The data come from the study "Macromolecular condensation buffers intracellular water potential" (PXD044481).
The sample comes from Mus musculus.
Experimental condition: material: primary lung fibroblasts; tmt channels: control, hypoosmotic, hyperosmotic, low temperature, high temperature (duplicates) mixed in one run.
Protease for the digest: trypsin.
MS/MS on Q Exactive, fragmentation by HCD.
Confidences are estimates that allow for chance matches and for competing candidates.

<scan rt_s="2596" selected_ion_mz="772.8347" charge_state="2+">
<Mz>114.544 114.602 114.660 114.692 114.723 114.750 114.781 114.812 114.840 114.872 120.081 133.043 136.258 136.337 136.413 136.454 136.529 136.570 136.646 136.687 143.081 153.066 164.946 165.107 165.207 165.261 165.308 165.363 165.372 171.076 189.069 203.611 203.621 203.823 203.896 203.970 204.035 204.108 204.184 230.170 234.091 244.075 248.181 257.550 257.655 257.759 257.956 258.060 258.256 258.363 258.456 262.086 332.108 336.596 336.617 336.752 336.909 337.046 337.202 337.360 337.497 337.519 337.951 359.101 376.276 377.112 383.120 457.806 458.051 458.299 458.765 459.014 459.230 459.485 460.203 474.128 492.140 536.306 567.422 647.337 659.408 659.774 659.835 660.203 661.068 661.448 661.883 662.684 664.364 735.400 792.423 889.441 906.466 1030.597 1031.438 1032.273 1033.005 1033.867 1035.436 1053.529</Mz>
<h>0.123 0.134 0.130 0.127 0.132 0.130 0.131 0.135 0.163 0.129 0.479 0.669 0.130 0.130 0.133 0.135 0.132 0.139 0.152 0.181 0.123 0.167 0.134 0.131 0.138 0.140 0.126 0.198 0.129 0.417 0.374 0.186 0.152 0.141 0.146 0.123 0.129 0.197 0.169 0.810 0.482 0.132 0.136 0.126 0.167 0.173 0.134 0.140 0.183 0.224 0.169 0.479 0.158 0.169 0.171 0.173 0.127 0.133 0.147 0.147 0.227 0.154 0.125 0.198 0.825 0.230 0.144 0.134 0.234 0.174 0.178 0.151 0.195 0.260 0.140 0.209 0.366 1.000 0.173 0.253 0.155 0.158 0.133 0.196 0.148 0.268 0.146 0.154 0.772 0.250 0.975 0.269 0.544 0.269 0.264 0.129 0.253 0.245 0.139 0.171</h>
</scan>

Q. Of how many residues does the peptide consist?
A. Length: 11 residues.

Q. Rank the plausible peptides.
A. C(+57.02)TDDFNGAQC(+57.02)K(+229.16)
Estimated probability: 0.99

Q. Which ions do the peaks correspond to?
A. 536.306 (y2) | 792.423 (y5) | 376.276 (y1) | 230.170 (cleaved tag) | 664.364 (y3) | 133.043 (a1) | 906.466 (y6) | 234.091 (a2) | 120.081 (immonium F) | 262.086 (b2) | 492.140 (b4) | 889.441 (y6-NH3) | 647.337 (y3-NH3) | 735.400 (y4) | 377.112 (b3) | 474.128 (b4-H2O) | 359.101 (b3-H2O) | 1053.529 (y7) | 332.108 (int TDD) | 244.075 (b2-H2O)

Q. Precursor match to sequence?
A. That is an error of -3.2 ppm, since the calculated m/z is 772.8372.

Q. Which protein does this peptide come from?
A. 26S proteasome regulatory subunit 6A (Psmc3, O88685), residues 390 to 400.

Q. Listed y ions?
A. y1, y2, y3, y4, y5, y6 and y7.